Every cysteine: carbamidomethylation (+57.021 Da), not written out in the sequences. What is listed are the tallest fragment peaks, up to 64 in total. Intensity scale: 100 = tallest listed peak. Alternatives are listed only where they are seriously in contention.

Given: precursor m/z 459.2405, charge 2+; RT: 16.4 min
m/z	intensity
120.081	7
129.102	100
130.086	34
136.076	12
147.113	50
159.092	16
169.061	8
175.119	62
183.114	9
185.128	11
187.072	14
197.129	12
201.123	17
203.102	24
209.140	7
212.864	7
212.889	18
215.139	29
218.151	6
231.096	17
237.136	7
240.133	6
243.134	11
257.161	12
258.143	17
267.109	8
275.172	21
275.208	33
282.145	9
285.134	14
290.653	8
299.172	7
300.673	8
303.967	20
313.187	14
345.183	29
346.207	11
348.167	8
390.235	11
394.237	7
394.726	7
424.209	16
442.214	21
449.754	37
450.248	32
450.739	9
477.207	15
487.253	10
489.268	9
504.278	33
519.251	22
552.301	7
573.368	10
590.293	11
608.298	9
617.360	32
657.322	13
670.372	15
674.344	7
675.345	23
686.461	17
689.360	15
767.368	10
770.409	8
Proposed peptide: EVHELYK
Match probability: 99%
Not ruled out: none close
PTMs: none
Calculated mass: 916.4654 Da
Precursor mass error: +1.1 ppm
Intensity explained: 28%
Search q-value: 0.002
Source protein: RNA-binding protein RO60 (RO60, P10155)
Taxon: Homo sapiens
Precursor neutral mass: 916.466 Da
Residues the ladder does not order: E1-V2, E4-L5
Labelled peaks: y1-H2O 129.102 | y1-NH3 130.086 | imm(Y) 136.076 | y1 147.113 | a2 201.123 | y5^2 345.183 | b3-H2O 348.167 | b4-H2O 477.207 | y4 552.301 | b5-H2O 590.293 | b5 608.298 | y5 689.360 | y6-H2O 770.409

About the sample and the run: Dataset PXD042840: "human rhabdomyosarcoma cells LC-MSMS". Sample organism: Homo sapiens. Sample conditions: strain: RD cell line; EV-A71 strain H; material: cells; medium: DMEM with 2% FBS; treatment: EV-A71 infection + vehicle (PBS); dose: MOI 0.01; time: 24 h. Proteins were digested with trypsin. Acquisition details: instrument Q Exactive HF, fragmentation HCD.